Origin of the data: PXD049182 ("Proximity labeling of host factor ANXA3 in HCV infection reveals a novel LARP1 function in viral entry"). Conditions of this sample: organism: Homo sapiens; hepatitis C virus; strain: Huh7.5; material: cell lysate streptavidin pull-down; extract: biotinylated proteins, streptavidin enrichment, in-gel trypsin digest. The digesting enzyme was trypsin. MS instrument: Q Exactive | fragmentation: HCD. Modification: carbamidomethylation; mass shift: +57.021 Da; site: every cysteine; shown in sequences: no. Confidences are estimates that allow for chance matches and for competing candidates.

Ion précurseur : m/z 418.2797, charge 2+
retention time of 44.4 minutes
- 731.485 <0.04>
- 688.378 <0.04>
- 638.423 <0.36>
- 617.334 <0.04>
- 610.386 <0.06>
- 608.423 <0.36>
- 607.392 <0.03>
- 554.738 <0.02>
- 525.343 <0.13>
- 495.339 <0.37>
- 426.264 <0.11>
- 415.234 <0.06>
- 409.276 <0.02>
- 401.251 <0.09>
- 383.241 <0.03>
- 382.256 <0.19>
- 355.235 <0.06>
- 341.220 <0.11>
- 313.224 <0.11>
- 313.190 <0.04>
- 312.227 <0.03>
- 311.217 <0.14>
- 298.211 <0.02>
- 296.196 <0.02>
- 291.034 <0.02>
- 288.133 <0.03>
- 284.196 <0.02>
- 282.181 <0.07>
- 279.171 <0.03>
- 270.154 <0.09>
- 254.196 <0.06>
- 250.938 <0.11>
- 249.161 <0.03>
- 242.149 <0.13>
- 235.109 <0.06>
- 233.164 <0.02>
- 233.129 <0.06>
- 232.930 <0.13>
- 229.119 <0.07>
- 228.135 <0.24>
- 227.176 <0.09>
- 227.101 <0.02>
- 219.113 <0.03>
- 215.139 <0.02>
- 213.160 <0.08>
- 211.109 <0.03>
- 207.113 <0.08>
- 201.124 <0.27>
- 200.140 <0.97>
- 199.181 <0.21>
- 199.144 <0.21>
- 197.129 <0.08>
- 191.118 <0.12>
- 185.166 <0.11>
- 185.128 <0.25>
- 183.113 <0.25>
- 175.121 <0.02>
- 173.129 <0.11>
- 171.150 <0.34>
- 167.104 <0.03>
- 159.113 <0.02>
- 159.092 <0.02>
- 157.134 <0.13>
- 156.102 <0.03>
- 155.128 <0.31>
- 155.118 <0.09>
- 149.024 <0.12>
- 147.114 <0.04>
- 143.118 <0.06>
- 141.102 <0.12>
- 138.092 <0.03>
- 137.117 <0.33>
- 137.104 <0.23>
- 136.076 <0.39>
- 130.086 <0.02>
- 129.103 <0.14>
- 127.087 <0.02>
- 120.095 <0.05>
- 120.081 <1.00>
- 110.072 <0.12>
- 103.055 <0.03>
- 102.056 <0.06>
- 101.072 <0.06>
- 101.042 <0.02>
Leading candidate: NLILAGVK(+8)
Estimated probability: 0.99
Formula: C32[13C]6H70N8[15N]2O10 | Mass error: +3.6 ppm | Explained intensity: 34% | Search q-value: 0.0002 | Observed mass: 834.545 Da
Fragment matches: {"a2": 200.140, "y5": 495.339, "y6": 608.423, "y1-H2O": 137.117, "y1": 155.128, "b2": 228.135, "y4": 382.256, "y3": 311.217, "b5": 525.343, "LAG internal": 242.149, "b3": 341.220, "a3": 313.224, "y2": 254.196, "ILAG internal": 355.235, "b2-NH3": 211.109, "precursor-H2O++": 409.276, "ILA internal": 298.211}